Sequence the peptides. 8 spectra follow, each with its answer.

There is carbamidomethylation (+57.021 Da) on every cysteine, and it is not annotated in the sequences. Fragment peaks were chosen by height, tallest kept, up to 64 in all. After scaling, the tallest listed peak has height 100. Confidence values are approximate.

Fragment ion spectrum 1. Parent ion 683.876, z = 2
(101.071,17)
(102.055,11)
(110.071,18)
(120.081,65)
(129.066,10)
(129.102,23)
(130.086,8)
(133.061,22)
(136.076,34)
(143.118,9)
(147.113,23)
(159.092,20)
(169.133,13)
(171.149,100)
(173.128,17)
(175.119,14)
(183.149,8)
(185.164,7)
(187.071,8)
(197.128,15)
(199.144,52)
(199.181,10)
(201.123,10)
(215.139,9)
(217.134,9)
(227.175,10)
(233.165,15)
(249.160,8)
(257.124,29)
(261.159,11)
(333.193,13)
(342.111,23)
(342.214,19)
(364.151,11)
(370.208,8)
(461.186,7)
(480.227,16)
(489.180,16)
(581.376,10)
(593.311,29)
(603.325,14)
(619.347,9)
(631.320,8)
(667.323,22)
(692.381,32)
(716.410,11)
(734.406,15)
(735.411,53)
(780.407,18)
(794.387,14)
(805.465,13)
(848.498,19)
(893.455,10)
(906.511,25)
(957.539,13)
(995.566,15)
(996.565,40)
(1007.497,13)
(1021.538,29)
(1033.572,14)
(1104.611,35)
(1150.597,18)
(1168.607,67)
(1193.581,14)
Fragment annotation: 147.113 [y1 +K], 333.193 [y2 +W], 480.227 [y3 +M(ox)], 593.311 [y4 +L], 692.381 [y5 +V], 805.465 [y6 +L], 906.511 [y7 +T], 1021.538 [y8 +D], 1168.607 [y9 +F], 199.144 [b2 +VV], 129.102 [y1-H2O], 130.086 [y1-NH3], 957.539 [y8-CH4SO], 1104.611 [y9-CH4SO], 1150.597 [y9-H2O], 171.149 [a2], 197.128 [internal-TL-H2O], 215.139 [internal-TL], 364.151 [internal-FDT], 120.081 [imm(F)], 159.092 [imm(W)]
Best candidate: VVFDTLVLM(ox)WK (high)
Formula: C66H103N13O16S; Bond coverage: 9 of 10; Residues the ladder does not order: none

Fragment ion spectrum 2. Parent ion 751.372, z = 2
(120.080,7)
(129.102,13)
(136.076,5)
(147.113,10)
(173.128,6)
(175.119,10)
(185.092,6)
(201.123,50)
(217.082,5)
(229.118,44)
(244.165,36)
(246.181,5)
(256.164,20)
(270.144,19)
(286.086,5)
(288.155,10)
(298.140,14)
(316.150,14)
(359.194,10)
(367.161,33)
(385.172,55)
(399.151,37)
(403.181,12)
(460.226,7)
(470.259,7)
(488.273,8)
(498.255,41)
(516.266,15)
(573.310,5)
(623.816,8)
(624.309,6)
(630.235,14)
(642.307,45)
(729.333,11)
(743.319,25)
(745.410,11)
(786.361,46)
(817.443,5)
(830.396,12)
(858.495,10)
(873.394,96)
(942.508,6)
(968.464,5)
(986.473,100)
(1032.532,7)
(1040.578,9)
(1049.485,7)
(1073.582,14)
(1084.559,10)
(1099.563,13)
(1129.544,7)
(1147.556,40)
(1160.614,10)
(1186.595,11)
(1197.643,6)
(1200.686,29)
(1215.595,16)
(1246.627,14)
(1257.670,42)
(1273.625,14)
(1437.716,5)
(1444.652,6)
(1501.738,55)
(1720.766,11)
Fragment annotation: 147.113 [y1 +K], 244.165 [y2 +P], 359.194 [y3 +D], 642.307 [y6 +PGE], 729.333 [y7 +S], 786.361 [y8 +G], 873.394 [y9 +S], 986.473 [y10 +I], 1099.563 [y11 +I], 1186.595 [y12 +S], 1273.625 [y13 +S], 229.118 [b2 +DI], 316.150 [b3 +S], 403.181 [b4 +S], 516.266 [b5 +I], 129.102 [y1-H2O], 968.464 [y10-H2O], 298.140 [b3-H2O], 385.172 [b4-H2O], 498.255 [b5-H2O], 201.123 [a2], 288.155 [a3], 488.273 [a5], 1501.738 [precursor], 185.092 [internal-SP], 399.151 [internal-PGED]
Best candidate: DISSIISGSPGEDPK (high)
Formula: C63H104N16O26; Bond coverage: 11 of 14; Residues the ladder does not order: D1-I2, P10-E12

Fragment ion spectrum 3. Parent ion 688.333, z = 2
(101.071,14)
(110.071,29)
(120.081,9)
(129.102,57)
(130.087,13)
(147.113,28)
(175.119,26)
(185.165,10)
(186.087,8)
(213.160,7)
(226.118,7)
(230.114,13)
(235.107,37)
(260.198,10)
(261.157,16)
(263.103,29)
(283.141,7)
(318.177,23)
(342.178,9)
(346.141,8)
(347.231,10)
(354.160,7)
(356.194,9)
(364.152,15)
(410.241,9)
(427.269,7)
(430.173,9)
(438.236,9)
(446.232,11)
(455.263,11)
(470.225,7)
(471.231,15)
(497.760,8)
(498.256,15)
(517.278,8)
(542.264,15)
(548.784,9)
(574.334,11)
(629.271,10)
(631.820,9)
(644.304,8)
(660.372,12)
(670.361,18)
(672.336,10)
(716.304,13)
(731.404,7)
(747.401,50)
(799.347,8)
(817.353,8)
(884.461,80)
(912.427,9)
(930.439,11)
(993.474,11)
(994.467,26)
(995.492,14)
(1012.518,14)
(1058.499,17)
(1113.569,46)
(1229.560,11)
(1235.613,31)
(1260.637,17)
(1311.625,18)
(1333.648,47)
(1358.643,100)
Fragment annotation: 147.113 [y1 +K], 261.157 [y2 +N], 318.177 [y3 +G], 446.232 [y4 +Q], 660.372 [y6 +TL], 747.401 [y7 +S], 884.461 [y8 +H], 1012.518 [y9 +Q], 1113.569 [y10 +T], 1260.637 [y11 +F], 263.103 [b2 +DF], 364.152 [b3 +T], 629.271 [b5 +QH], 716.304 [b6 +S], 817.353 [b7 +T], 930.439 [b8 +L], 1058.499 [b9 +Q], 1229.560 [b11 +GN], 129.102 [y1-H2O], 130.087 [y1-NH3], 995.492 [y9-NH3], 497.760 [y9-H2O++], 498.256 [y9-NH3++], 346.141 [b3-H2O], 799.347 [b7-H2O], 912.427 [b8-H2O], 235.107 [a2], 186.087 [internal-QG], 230.114 [internal-TQ], 101.071 [imm(Q)], 110.071 [imm(H)], 120.081 [imm(F)]
Best candidate: DFTQHSTLQGNK (high)
Formula: C58H90N18O21; Bond coverage: 11 of 11; Residues the ladder does not order: none

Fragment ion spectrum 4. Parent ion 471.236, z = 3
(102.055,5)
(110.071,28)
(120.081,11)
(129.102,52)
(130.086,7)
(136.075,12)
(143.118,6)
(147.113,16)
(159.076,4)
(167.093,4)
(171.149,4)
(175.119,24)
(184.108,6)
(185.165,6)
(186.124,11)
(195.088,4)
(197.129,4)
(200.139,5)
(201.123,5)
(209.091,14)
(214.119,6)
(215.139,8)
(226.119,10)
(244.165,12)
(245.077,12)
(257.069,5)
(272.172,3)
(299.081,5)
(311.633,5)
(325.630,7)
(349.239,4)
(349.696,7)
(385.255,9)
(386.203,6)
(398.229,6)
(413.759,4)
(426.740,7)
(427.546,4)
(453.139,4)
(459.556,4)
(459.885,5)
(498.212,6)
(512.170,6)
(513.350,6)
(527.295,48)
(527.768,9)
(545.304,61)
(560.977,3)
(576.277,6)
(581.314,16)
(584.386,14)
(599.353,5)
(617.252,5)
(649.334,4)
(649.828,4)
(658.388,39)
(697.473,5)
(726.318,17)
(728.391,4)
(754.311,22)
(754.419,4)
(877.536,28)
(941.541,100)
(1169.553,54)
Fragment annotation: 175.119 [y1 +R], 545.304 [y5], 658.388 [y6 +L], 398.229 [y7++ +H], 426.740 [y8++ +G], 527.768 [y10++ +SD], 1169.553 [y11 +D], 649.334 [y12++ +K], 617.252 [b6], 754.311 [b7 +H], 527.295 [y5-H2O], 576.277 [y11-H2O++], 226.119 [b2-NH3], 726.318 [a7], 102.055 [imm(E)], 110.071 [imm(H)]
Best candidate: NKDSDGHLGALER (high)
Formula: C57H94N20O22; Bond coverage: 8 of 12; Residues the ladder does not order: S4-D5, G9-E12

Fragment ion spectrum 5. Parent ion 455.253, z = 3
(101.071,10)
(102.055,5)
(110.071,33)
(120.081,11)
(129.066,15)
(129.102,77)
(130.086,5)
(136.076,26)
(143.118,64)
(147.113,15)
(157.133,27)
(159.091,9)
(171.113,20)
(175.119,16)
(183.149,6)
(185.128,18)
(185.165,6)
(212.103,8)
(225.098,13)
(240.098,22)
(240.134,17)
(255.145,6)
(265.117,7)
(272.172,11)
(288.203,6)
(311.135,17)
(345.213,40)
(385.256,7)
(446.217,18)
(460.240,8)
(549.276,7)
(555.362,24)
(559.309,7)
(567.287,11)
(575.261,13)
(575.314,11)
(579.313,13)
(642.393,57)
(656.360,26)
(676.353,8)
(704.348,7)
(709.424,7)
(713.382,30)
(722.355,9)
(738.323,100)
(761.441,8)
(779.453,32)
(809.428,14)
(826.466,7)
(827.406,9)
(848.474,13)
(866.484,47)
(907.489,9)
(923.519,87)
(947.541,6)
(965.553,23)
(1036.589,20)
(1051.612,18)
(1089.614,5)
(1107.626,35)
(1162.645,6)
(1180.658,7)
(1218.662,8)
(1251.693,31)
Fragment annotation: 175.119 [y1 +R], 272.172 [y2 +P], 385.256 [y3 +L], 555.362 [y5 +GL], 642.393 [y6 +S], 779.453 [y7 +H], 866.484 [y8 +S], 965.553 [y9 +V], 1036.589 [y10 +A], 1107.626 [y11 +A], 722.355 [b7], 255.145 [y2-NH3], 761.441 [y7-H2O], 848.474 [y8-H2O], 947.541 [y9-H2O], 1089.614 [y11-H2O], 1218.662 [y12-NH3], 240.098 [b2-NH3], 311.135 [b3-NH3], 567.287 [b6-H2O], 704.348 [b7-H2O], 101.071 [a1], 110.071 [imm(H)]
Best candidate: QQAAVSHSGLLPR (high)
Formula: C58H98N20O18; Bond coverage: 10 of 12; Residues the ladder does not order: G9-L10

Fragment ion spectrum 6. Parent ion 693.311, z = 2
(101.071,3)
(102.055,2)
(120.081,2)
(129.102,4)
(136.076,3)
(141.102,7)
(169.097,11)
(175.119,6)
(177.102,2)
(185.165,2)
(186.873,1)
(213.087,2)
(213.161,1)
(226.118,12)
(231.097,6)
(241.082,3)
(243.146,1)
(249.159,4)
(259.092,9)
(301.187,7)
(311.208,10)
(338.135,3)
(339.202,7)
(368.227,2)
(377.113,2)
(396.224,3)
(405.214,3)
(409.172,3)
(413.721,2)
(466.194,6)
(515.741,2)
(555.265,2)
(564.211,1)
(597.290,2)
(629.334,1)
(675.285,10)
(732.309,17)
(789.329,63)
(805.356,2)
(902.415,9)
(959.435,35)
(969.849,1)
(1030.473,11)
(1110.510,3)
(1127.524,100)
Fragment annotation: 175.119 [y1 +R], 675.285 [y5], 732.309 [y6 +G], 789.329 [y7 +G], 902.415 [y8 +L], 959.435 [y9 +G], 1030.473 [y10 +A], 515.741 [y10++], 1127.524 [y11 +P], 259.092 [b2 +EE], 597.290 [b6], 555.265 [y11-H2O++], 241.082 [b2-H2O], 338.135 [b3-H2O], 409.172 [b4-H2O], 466.194 [b5-H2O], 102.055 [a1], 231.097 [a2], 141.102 [internal-PA-CO], 169.097 [internal-PA], 226.118 [internal-PAG], 339.202 [internal-PAGL], 396.224 [internal-PAGLG]
Best candidate: EEPAGLGGPNCER (high)
Formula: C55H88N18O22S; Bond coverage: 8 of 12; Residues the ladder does not order: P9-E12

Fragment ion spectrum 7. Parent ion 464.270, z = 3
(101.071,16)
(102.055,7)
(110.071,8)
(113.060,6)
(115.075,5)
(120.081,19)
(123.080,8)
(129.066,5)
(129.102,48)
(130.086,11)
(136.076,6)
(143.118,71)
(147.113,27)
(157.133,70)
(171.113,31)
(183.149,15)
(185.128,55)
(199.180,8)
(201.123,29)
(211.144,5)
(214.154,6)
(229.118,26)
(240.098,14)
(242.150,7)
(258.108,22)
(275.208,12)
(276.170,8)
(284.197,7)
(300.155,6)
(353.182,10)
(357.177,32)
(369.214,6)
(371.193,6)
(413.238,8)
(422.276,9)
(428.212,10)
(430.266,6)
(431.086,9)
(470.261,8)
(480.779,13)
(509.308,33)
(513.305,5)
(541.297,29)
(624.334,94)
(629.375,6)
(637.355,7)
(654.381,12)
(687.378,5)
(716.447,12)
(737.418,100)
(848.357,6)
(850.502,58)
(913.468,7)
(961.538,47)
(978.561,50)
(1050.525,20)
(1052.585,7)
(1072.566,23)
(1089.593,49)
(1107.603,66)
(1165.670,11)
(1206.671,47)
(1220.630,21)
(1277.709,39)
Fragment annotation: 147.113 [y1 +K], 275.208 [y2 +K], 422.276 [y3 +F], 509.308 [y4 +S], 624.334 [y5 +D], 737.418 [y6 +I], 369.214 [y6++], 850.502 [y7 +I], 978.561 [y8 +Q], 1107.603 [y9 +E], 1206.671 [y10 +V], 1277.709 [y11 +A], 185.128 [b2 +LA], 284.197 [b3 +V], 413.238 [b4 +E], 541.297 [b5 +Q], 654.381 [b6 +I], 129.102 [y1-H2O], 130.086 [y1-NH3], 961.538 [y8-NH3], 480.779 [y8-H2O++], 1089.593 [y9-H2O], 637.355 [b6-NH3], 157.133 [a2], 513.305 [a5], 143.118 [internal-AV-CO], 171.113 [internal-AV], 201.123 [internal-VE-CO], 214.154 [internal-QI-CO], 229.118 [internal-VE], 240.098 [internal-EQ-H2O], 242.150 [internal-QI], 258.108 [internal-EQ], 276.170 [internal-FK], 300.155 [internal-AVE], 353.182 [internal-EQI-H2O], 357.177 [internal-VEQ], 371.193 [internal-EQI], 428.212 [internal-AVEQ], 470.261 [internal-VEQI], 101.071 [imm(Q)], 102.055 [imm(E)], 120.081 [imm(F)]
Best candidate: LAVEQIIDSFKK (high)
Formula: C64H107N15O19; Bond coverage: 11 of 11; Residues the ladder does not order: none

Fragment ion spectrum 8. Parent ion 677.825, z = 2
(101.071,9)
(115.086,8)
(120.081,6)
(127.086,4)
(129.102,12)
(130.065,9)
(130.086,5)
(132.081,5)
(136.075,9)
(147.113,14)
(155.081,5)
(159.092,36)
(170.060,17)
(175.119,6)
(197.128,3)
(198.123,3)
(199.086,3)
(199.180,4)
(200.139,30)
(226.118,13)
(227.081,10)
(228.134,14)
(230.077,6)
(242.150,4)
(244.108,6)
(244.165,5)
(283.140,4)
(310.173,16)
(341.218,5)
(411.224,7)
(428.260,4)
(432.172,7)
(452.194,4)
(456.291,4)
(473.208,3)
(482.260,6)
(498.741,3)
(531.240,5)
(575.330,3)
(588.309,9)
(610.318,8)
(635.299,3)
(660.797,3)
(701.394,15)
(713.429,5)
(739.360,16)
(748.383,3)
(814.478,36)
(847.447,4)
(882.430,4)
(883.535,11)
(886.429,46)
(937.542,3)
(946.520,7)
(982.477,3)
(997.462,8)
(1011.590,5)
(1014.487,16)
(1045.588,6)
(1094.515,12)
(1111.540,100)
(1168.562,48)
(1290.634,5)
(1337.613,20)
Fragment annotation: 147.113 [y1 +K], 310.173 [y2 +Y], 411.224 [y3 +T], 482.260 [y4 +A], 610.318 [y5 +Q], 739.360 [y6 +E], 886.429 [y7 +F], 1014.487 [y8 +Q], 1111.540 [y9 +P], 1168.562 [y10 +G], 244.108 [b2 +WG], 129.102 [y1-H2O], 130.086 [y1-NH3], 997.462 [y8-NH3], 498.741 [y8-H2O++], 1094.515 [y9-NH3], 452.194 [b4-NH3], 127.086 [internal-GP-CO], 155.081 [internal-GP], 198.123 [internal-PQ-CO], 226.118 [internal-PQ], 283.140 [internal-GPQ], 101.071 [imm(Q)], 120.081 [imm(F)], 136.075 [imm(Y)], 159.092 [imm(W)]
Best candidate: WGPQFEQATYK (high)
Formula: C64H87N15O18; Bond coverage: 10 of 10; Residues the ladder does not order: none

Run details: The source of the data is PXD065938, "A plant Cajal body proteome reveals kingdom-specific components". Species of origin: Nicotiana benthamiana. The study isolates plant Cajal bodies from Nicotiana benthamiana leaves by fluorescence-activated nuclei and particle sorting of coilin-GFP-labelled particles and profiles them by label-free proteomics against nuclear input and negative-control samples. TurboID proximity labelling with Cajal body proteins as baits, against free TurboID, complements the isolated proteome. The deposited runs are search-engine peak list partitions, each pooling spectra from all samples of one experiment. The digestion used trypsin. Fragment m/z values are singly charged equivalents where a charge could be assigned, and as recorded otherwise.